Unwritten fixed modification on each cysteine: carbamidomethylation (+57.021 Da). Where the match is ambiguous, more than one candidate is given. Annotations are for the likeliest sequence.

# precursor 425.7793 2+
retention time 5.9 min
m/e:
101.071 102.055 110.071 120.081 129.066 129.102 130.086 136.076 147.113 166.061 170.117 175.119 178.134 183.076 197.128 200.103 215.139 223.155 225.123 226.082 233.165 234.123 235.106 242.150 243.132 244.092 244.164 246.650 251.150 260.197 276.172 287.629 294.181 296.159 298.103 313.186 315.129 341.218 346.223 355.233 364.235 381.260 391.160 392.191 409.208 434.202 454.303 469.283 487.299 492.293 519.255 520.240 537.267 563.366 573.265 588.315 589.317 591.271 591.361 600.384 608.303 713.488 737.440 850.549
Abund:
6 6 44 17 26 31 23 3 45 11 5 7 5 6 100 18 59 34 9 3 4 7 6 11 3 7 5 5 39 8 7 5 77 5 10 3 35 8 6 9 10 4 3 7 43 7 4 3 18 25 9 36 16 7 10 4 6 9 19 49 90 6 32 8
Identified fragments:
y1+ +K 147.11
y2+ +L 260.20
b2+ +QL 242.15
b3+ +L 355.23
b4+ +H 492.29
b4++ 246.65
b5+ +V 591.36
y1-H2O+ 129.10
y1-NH3+ 130.09
b2-NH3+ 225.12
a1+ 101.07
a5+ 563.37
precursor+ 850.55
immonium H 110.07
Sequence: QLLHVLK
Assignment confidence: 0.75
Runners-up: another sequence or form (0.25)
Observed mass: 849.544 Da

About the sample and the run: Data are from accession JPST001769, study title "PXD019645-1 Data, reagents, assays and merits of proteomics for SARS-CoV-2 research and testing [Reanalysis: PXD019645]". Cell line proteomes, likely fractionated for deep coverage and in part stable isotope labelled; LC-MS/MS on Orbitrap Fusion Lumos; reprocessed with MaxQuant. Proteins were cut into peptides with trypsin. Tandem mass spectra were obtained on Orbitrap Fusion Lumos.